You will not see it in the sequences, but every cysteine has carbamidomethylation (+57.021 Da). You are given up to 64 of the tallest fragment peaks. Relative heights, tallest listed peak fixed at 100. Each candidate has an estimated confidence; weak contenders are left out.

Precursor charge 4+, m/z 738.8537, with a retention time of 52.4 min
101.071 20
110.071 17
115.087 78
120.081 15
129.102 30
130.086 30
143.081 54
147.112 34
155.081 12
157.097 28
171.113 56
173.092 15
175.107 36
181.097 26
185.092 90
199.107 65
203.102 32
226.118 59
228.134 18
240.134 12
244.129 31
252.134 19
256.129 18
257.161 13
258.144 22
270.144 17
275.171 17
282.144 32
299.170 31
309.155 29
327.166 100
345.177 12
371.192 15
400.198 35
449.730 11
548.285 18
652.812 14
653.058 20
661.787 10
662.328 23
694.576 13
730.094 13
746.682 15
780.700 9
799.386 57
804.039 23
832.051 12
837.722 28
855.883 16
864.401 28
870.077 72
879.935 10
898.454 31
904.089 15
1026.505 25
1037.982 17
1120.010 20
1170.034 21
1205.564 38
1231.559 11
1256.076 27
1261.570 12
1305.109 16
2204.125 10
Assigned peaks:
m/z 147.112: y1 +K
m/z 275.171: y2 +Q
m/z 548.285: y4 +CI
m/z 662.328: y5 +N
m/z 799.386: y6 +H
m/z 400.198: y6++
m/z 898.454: y7 +V
m/z 449.730: y7++
m/z 1026.505: y8 +Q
m/z 879.935: y14++
m/z 1037.982: y17++ +NSD
m/z 746.682: y18+++ +Y
m/z 1170.034: y19++ +T
m/z 1205.564: y20++ +A
m/z 804.039: y20+++
m/z 1256.076: y21++ +T
m/z 837.722: y21+++
m/z 870.077: y22+++ +P
m/z 143.081: b2 +AA
m/z 244.129: b3 +T
m/z 345.177: b4 +T
m/z 129.102: y1-H2O
m/z 130.086: y1-NH3
m/z 257.161: y2-H2O
m/z 258.144: y2-NH3
m/z 226.118: b3-H2O
m/z 327.166: b4-H2O
m/z 115.087: a2
m/z 155.081: int. AT-H2O
m/z 171.113: int. TP-CO
m/z 173.092: int. AT
m/z 175.107: int. TT-CO
m/z 181.097: int. TP-H2O
m/z 185.092: int. TT-H2O
m/z 199.107: int. TP
m/z 203.102: int. TT
m/z 228.134: int. QV
m/z 252.134: int. PTA-H2O
m/z 270.144: int. PTA
m/z 371.192: int. ATTP
m/z 101.071: immonium Q
m/z 110.071: immonium H
m/z 120.081: immonium F
Candidates:
#1 AATTPTATYNSDRDNSFLQVHNCIQK (secure, 99%)
Molecular formula: C124H194N38O44S
Calculated mass: 2951.3832 Da
Mass error: +0.8 ppm
Share of listed intensity explained: 79%
Precursor neutral mass: 2951.386 Da
Order taken from the database: N10-D12, R13-L18, C23-I24

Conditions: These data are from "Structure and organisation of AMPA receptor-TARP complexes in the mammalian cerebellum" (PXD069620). Source species: Sus scrofa domesticus. Digestion enzyme: trypsin. How were the spectra acquired? On Q Exactive Plus, using HCD.